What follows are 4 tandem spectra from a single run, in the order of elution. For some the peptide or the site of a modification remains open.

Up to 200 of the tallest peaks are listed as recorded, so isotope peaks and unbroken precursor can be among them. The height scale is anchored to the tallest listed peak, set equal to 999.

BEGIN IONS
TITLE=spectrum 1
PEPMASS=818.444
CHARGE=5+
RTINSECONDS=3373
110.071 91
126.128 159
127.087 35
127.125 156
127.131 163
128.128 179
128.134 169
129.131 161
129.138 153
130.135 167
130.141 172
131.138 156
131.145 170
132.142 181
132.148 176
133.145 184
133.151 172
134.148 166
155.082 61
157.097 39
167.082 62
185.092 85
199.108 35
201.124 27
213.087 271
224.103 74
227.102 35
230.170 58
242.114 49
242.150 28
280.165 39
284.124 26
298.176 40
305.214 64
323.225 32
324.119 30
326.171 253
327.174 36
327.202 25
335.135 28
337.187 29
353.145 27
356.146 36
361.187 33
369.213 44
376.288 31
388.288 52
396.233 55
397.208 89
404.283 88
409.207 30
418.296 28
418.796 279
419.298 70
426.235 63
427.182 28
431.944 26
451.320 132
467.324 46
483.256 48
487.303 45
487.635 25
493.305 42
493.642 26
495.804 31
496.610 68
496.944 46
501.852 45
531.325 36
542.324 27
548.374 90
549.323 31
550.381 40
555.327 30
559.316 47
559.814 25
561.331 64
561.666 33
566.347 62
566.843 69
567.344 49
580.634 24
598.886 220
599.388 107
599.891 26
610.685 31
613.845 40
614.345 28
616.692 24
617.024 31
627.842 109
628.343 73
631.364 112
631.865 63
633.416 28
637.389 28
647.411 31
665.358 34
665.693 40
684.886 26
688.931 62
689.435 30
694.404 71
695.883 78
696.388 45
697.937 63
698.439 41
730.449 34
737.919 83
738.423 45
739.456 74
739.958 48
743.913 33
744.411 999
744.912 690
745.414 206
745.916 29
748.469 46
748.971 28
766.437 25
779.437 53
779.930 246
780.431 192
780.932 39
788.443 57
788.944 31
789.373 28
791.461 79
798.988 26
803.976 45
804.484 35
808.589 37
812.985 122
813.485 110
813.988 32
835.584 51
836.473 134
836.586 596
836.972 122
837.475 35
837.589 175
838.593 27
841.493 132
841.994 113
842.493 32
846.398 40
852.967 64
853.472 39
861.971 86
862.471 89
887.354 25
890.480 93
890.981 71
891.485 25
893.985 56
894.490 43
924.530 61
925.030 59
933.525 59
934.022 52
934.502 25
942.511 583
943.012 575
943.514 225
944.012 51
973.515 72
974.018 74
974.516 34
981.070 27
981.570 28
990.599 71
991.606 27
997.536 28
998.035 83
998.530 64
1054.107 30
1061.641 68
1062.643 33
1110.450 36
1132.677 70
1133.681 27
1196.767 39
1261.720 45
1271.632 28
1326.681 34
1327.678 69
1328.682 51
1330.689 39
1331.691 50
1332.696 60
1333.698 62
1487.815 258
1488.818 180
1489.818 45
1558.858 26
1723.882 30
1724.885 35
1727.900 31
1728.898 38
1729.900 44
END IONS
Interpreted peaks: 451.320 y1; 548.374 y2; 990.599 y6; 495.804 y6++; 1061.641 y7; 531.325 y7++; 1132.677 y8; 566.843 y8++; 1261.720 y9; 631.364 y9++; 695.883 y10++; 1487.815 y11; 744.411 y11++; 496.610 y11+++; 1558.858 y12; 779.930 y12++; 836.473 y13++; 893.985 y14++; 942.511 y15++; 404.283 b1; 836.586 b2; 418.796 b2++; 467.324 b3++; 861.971 b10++; 890.480 b11++; 997.536 y16-H2O++; 998.035 y16-NH3++; 1196.767 b6-H3PO4; 598.886 b6-H3PO4++; 647.411 b7-H3PO4++; 697.937 b8-H3PO4++; 737.919 b8-H2O++; 788.443 b9-H2O++; 812.985 b10-H3PO4++; 852.967 b10-H2O++; 841.493 b11-H3PO4++; 973.515 b13-H2O++; 1054.107 b15-H3PO4++; 376.288 a1; 808.589 a2; 127.087 int GP-CO; 155.082 int GP; 157.097 int PS-CO; 167.082 int PS-H2O; 185.092 int PS; 199.108 int PT; 201.124 int SL; 213.087 int PD; 224.103 int GPS-H2O; 227.102 int PE; 242.114 int GPS; 242.150 int LQ; 280.165 int PSL-H2O; 284.124 int EGP; 298.176 int PSL; 326.171 int PDL; 356.146 int PEE; 397.208 int PDLA; 426.235 int PSLQ; 427.182 int APEE; 305.214 tag ion; 126.128 reporter; 127.125 reporter; 127.131 reporter; 128.128 reporter; 128.134 reporter; 129.131 reporter; 129.138 reporter; 130.135 reporter; 130.141 reporter; 131.138 reporter; 131.145 reporter; 132.142 reporter; 132.148 reporter; 133.145 reporter; 133.151 reporter; 134.148 reporter; 327.174 int PDL isotope; 419.298 b2++ isotope; 496.944 y11+++ isotope; 567.344 y8++ isotope; 599.388 b6-H3PO4++ isotope; 599.891 b6-H3PO4++ 2nd isotope; 631.865 y9++ isotope; 696.388 y10++ isotope; 698.439 b8-H3PO4++ isotope; 738.423 b8-H2O++ isotope; 744.912 y11++ isotope; 745.414 y11++ 2nd isotope; 745.916 y11++ 3rd isotope; 780.431 y12++ isotope; 780.932 y12++ 2nd isotope; 788.944 b9-H2O++ isotope; 813.485 b10-H3PO4++ isotope; 813.988 b10-H3PO4++ 2nd isotope; 836.972 y13++ isotope; 837.475 y13++ 2nd isotope; 837.589 b2 isotope; 838.593 b2 2nd isotope; 841.994 b11-H3PO4++ isotope; 842.493 b11-H3PO4++ 2nd isotope; 853.472 b10-H2O++ isotope; 862.471 b10++ isotope; 890.981 b11++ isotope; 891.485 b11++ 2nd isotope; 894.490 y14++ isotope; 943.012 y15++ isotope; 943.514 y15++ 2nd isotope; 944.012 y15++ 3rd isotope; 974.018 b13-H2O++ isotope; 974.516 b13-H2O++ 2nd isotope; 991.606 y6 isotope; 998.530 y16-NH3++ isotope; 1062.643 y7 isotope; 1133.681 y8 isotope; 1488.818 y11 isotope; 1489.818 y11 2nd isotope
Top hit: (+304.21)-VK(+304.21)PPPS(+79.97)PTTEGPSLQPDLAPEEAAGTQRPK(+304.21)
Assignment confidence: 0.99
Lower-ranked matches: nothing close
Intensity explained: 80% | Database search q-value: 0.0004 | Source protein: PALM2-AKAP2 fusion protein (PALM2AKAP2, Q9Y2D5) | Protein positions: 1004-1033 | Precursor neutral mass: 4087.184 Da | Residues whose order the peaks leave open: P4-E10, P12-Q15, G25-R28

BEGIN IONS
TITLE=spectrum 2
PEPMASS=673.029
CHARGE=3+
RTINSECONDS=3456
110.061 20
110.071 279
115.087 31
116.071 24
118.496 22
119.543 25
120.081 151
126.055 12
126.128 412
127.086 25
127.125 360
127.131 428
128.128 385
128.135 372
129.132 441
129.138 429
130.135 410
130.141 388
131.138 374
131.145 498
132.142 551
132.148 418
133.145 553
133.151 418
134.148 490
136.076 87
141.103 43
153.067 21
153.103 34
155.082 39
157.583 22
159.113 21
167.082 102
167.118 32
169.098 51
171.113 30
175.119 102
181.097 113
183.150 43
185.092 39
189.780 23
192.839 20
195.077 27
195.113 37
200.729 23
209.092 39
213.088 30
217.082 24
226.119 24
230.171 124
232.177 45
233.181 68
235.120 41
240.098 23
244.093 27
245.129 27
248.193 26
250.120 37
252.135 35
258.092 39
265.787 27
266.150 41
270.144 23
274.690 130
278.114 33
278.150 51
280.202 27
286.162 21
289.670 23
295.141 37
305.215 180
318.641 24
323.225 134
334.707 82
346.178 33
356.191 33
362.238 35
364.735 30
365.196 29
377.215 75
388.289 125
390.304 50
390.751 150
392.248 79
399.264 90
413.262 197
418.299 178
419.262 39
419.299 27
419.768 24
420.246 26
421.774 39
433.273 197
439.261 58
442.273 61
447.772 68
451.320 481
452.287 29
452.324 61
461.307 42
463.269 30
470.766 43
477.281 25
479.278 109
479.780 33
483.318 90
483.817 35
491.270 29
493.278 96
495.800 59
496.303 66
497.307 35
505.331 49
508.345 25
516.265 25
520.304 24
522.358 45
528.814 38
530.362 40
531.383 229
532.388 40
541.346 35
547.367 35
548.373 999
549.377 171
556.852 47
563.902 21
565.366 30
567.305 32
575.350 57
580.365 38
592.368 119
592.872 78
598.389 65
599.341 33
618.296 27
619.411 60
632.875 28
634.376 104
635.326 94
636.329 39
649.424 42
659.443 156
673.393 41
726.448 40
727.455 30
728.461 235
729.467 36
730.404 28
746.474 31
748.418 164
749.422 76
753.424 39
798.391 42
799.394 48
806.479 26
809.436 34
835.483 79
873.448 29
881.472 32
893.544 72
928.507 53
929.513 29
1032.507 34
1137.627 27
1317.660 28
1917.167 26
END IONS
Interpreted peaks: 451.320 y1; 548.373 y2; 274.690 y2++; 619.411 y3; 835.483 y5; 418.299 b1; 531.383 b2; 659.443 b3; 530.362 y2-H2O; 728.461 b4-H3PO4; 390.304 a1; 252.135 int TAP-H2O; 270.144 int TAP; 305.215 tag ion; 126.128 reporter; 127.125 reporter; 127.131 reporter; 128.128 reporter; 128.135 reporter; 129.132 reporter; 129.138 reporter; 130.135 reporter; 130.141 reporter; 131.138 reporter; 131.145 reporter; 132.142 reporter; 132.148 reporter; 133.145 reporter; 133.151 reporter; 134.148 reporter; 419.299 b1 isotope; 452.324 y1 isotope; 532.388 b2 isotope; 549.377 y2 isotope; 729.467 b4-H3PO4 isotope
Top hit: (+304.21)-LLQS(+79.97)PC(+57.02)VDTAPK(+304.21)
Assignment confidence: 0.99
Lower-ranked matches: nothing close
Intensity explained: 60% | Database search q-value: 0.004 | Source protein: Sodium-coupled neutral amino acid transporter 7 (SLC38A7, Q9NVC3) | Protein positions: 25-36 | Precursor neutral mass: 2016.065 Da | Residues whose order the peaks leave open: S4-V7, D8-T9

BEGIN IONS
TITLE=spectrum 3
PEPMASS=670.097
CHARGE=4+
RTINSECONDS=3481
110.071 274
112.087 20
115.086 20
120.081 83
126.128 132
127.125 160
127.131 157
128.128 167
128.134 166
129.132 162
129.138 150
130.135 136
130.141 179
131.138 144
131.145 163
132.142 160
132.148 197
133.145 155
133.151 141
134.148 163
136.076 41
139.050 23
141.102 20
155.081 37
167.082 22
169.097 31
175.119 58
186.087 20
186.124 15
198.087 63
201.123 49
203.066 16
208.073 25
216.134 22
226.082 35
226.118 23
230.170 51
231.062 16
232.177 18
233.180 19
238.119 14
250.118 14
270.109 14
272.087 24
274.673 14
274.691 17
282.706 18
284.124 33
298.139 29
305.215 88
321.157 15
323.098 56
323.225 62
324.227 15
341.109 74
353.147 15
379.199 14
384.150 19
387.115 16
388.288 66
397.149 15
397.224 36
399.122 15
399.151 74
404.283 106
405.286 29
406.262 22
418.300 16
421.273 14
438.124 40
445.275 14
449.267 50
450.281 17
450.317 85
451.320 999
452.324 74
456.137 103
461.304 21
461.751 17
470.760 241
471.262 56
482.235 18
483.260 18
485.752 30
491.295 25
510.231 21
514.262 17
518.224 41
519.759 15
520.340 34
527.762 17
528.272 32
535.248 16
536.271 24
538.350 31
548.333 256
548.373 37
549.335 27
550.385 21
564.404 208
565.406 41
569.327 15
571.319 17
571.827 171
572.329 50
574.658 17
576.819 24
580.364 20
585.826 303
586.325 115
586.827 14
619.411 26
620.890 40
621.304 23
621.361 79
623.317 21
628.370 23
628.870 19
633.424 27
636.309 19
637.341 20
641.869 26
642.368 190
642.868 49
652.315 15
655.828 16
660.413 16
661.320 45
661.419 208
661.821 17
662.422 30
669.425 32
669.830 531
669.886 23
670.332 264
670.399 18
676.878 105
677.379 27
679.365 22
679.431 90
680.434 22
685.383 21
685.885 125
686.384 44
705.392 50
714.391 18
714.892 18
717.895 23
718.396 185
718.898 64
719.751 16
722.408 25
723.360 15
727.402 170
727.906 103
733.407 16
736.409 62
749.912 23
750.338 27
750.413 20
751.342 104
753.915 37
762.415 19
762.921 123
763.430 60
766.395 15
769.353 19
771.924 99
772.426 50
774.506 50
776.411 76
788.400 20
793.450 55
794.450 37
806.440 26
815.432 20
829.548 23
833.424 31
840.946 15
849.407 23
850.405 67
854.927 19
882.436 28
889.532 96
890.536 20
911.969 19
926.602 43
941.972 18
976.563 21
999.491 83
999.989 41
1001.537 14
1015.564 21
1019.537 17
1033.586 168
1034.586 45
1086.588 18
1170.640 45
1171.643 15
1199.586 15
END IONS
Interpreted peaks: 451.320 y1; 564.404 y2; 282.706 y2++; 679.431 y3; 449.267 b2; 548.333 b3; 661.419 b4; 774.506 b5; 889.532 b6; 976.563 b7; 1033.586 b8; 1170.640 b9; 585.826 b9++; 642.368 b10++; 685.885 b11++; 736.409 b12++; 771.924 b13++; 576.819 b9-H2O++; 676.878 b11-H2O++; 727.402 b12-H2O++; 762.921 b13-H2O++; 806.440 b14-H3PO4++; 421.273 a2; 520.340 a3; 633.424 a4; 201.123 int LS; 203.066 int DS; 231.062 int DD; 397.149 int DSGH; 110.071 immonium H; 305.215 tag ion; 126.128 reporter; 127.125 reporter; 127.131 reporter; 128.128 reporter; 128.134 reporter; 129.132 reporter; 129.138 reporter; 130.135 reporter; 130.141 reporter; 131.138 reporter; 131.145 reporter; 132.142 reporter; 132.148 reporter; 133.145 reporter; 133.151 reporter; 134.148 reporter; 452.324 y1 isotope; 549.335 b3 isotope; 565.406 y2 isotope; 586.325 b9++ isotope; 586.827 b9++ 2nd isotope; 642.868 b10++ isotope; 662.422 b4 isotope; 677.379 b11-H2O++ isotope; 680.434 y3 isotope; 686.384 b11++ isotope; 727.906 b12-H2O++ isotope; 763.430 b13-H2O++ isotope; 772.426 b13++ isotope; 890.536 b6 isotope; 1034.586 b8 isotope; 1171.643 b9 isotope
Top hit: (+304.21)-GSVILDSGHLSTAS(+79.97)SSDDLK(+304.21)
Assignment confidence: 0.30
Lower-ranked matches: (+304.21)-GSVILDSGHLS(+79.97)TASSSDDLK(+304.21) (confidence 0.20); (+304.21)-GSVILDSGHLSTASSS(+79.97)DDLK(+304.21) (confidence 0.20); (+304.21)-GSVILDSGHLSTASS(+79.97)SDDLK(+304.21) (confidence 0.20)
Source protein: Unconventional myosin-XVIIIa (MYO18A, Q92614) | Protein positions: 88-107 | Precursor neutral mass: 2676.359 Da

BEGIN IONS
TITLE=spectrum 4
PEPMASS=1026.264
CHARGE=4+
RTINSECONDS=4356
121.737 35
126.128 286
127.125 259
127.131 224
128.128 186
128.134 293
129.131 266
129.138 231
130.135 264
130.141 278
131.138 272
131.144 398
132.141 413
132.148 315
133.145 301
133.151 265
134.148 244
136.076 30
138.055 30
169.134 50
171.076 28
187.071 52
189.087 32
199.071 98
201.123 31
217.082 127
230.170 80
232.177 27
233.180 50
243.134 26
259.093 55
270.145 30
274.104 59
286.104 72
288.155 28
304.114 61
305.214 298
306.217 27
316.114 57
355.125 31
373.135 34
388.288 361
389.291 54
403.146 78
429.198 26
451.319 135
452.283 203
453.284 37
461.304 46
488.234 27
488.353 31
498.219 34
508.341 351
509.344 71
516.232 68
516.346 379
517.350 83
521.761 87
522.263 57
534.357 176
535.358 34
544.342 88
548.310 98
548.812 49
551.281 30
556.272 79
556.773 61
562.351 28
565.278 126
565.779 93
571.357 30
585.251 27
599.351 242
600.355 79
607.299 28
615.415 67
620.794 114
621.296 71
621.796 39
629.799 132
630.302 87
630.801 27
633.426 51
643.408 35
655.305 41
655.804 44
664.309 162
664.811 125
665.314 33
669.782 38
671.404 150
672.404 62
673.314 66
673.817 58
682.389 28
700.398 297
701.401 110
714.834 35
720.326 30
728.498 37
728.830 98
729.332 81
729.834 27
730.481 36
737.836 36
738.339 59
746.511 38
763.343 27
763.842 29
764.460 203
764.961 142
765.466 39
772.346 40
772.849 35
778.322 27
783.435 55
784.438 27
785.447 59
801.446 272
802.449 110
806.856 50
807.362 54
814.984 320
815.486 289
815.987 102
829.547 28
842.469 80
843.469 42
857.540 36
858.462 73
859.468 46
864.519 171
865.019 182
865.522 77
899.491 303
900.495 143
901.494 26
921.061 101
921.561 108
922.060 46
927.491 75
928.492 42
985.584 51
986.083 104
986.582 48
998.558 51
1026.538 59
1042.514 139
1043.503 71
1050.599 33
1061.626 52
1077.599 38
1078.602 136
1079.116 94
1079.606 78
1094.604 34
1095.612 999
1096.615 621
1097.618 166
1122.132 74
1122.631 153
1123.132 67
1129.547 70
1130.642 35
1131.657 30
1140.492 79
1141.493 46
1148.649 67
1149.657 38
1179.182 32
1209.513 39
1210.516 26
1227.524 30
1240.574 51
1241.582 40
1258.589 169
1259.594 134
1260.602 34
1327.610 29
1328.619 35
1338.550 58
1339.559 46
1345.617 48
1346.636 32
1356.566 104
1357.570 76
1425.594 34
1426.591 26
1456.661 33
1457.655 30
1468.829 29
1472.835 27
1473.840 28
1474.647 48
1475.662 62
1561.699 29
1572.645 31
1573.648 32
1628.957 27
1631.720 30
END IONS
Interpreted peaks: 451.319 y1; 508.341 y2; 671.404 y3; 785.447 y4; 842.469 y5; 899.491 y6; 998.558 y7; 1095.612 y8; 548.310 y8++; 764.460 y9++; 1628.957 y10; 814.984 y10++; 864.519 y11++; 921.061 y12++; 985.584 y13++; 1122.132 y16++; 452.283 b1; 599.351 b2; 700.398 b3; 801.446 b4; 858.462 b5; 1140.492 b7; 1227.524 b8; 1356.566 b9; 1572.645 b11; 682.389 b3-H2O; 783.435 b4-H2O; 927.491 b6-H3PO4; 1042.514 b7-H3PO4; 1129.547 b8-H3PO4; 1209.513 b8-H2O; 1258.589 b9-H3PO4; 1338.550 b9-H2O; 1345.617 b10-H3PO4; 1425.594 b10-H2O; 1561.699 b12-H3PO4; 571.357 a2; 187.071 int GE; 189.087 int SE-CO; 199.071 int SE-H2O; 201.123 int SL; 217.082 int SE; 243.134 int EL; 259.093 int EE; 270.145 int SSL-H2O; 274.104 int SGE; 286.104 int SES-H2O; 288.155 int SSL; 304.114 int SES; 316.114 int GEE; 403.146 int SGEE; 429.198 int GEEL; 516.346 int TK(+304.21)-H2O; 534.357 int TK(+304.21); 615.415 int VTK(+304.21)-H2O; 633.426 int VTK(+304.21); 730.481 int VTK(+304.21)P; 746.511 int LVTK(+304.21); 136.076 immonium Y; 305.214 tag ion; 126.128 reporter; 127.125 reporter; 127.131 reporter; 128.128 reporter; 128.134 reporter; 129.131 reporter; 129.138 reporter; 130.135 reporter; 130.141 reporter; 131.138 reporter; 131.144 reporter; 132.141 reporter; 132.148 reporter; 133.145 reporter; 133.151 reporter; 134.148 reporter; 306.217 tag ion isotope; 453.284 b1 isotope; 509.344 y2 isotope; 517.350 int TK(+304.21)-H2O isotope; 535.358 int TK(+304.21) isotope; 548.812 y8++ isotope; 600.355 b2 isotope; 672.404 y3 isotope; 701.401 b3 isotope; 764.961 y9++ isotope; 765.466 y9++ 2nd isotope; 784.438 b4-H2O isotope; 802.449 b4 isotope; 815.486 y10++ isotope; 815.987 y10++ 2nd isotope; 843.469 y5 isotope; 859.468 b5 isotope; 865.019 y11++ isotope; 865.522 y11++ 2nd isotope; 900.495 y6 isotope; 901.494 y6 2nd isotope; 921.561 y12++ isotope; 922.060 y12++ 2nd isotope; 928.492 b6-H3PO4 isotope; 986.083 y13++ isotope; 986.582 y13++ 2nd isotope; 1096.615 y8 isotope; 1097.618 y8 2nd isotope; 1122.631 y16++ isotope; 1123.132 y16++ 2nd isotope; 1141.493 b7 isotope; 1210.516 b8-H2O isotope; 1259.594 b9-H3PO4 isotope; 1260.602 b9-H3PO4 2nd isotope; 1339.559 b9-H2O isotope; 1357.570 b9 isotope; 1426.591 b10-H2O isotope; 1573.648 b11 isotope
Top hit: (+304.21)-FFTTGS(+79.97)DSESESSLSGEELVTK(+304.21)PVGGNYGK(+304.21)
Assignment confidence: 0.99
Lower-ranked matches: nothing close
Intensity explained: 76% | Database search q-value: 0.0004 | Precursor neutral mass: 4101.027 Da | Residues whose order the peaks leave open: S6-D7, S10-E11, S12-L14, S15-E17

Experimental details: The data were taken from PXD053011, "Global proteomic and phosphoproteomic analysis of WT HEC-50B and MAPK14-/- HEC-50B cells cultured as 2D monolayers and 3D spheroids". Sample source (organism): Homo sapiens. Sample details: strain: HEC-50B; material: cells; time: 12 days culture; extract: phosphopeptides (Fe-NTA enrichment); mixed conditions: wild type and MAPK14 knockout, 2D monolayer and 3D spheroid; fraction: 2. Proteolytic enzyme: trypsin. Instrument: Orbitrap Exploris 480, HCD.